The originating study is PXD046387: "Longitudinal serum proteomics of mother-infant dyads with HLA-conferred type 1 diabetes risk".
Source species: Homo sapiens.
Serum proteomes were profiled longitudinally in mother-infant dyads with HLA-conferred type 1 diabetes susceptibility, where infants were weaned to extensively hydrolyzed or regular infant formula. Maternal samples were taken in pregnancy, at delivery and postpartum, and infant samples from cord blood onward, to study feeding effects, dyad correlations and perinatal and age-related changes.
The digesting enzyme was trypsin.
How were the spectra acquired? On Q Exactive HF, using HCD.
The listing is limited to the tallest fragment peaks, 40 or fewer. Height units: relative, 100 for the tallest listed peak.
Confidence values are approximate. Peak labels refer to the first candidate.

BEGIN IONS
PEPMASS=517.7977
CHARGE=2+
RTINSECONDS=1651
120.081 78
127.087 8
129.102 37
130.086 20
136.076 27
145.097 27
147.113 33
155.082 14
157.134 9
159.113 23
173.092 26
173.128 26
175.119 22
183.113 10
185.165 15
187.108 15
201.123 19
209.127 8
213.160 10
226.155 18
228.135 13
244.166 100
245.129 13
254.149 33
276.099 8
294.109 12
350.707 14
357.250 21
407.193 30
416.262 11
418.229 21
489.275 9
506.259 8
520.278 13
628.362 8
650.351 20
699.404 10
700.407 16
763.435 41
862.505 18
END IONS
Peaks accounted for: none
Possible peptides: no peptide assigned